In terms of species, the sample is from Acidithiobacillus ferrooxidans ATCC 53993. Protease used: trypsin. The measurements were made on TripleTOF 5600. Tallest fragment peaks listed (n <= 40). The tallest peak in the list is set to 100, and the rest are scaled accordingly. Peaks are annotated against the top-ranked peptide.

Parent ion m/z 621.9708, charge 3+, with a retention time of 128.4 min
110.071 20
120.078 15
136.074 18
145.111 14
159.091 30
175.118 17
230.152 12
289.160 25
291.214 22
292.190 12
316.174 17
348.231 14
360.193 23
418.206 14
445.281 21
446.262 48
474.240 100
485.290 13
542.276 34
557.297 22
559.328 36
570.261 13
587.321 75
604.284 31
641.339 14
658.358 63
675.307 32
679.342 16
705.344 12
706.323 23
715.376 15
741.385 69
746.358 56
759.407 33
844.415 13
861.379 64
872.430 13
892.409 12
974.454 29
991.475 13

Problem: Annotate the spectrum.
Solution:
m/z 175.12: y1 +R
m/z 289.16: y2 +N
m/z 418.21: y3 +E
m/z 604.28: y4 +W
m/z 675.31: y5 +A
m/z 746.36: y6 +A
m/z 861.38: y7 +D
m/z 974.45: y8 +I
m/z 360.19: b2 +(itraq4)-SQ
m/z 474.24: b3 +N
m/z 587.32: b4 +L
m/z 658.36: b5 +A
m/z 759.41: b6 +T
m/z 641.34: b5-NH3
m/z 741.39: b6-H2O
m/z 872.43: b7-H2O
m/z 559.33: a4
m/z 159.09: imm. W

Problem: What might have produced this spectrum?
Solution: (itraq4)-SQNLATMIDAAWENR - very strong, 99%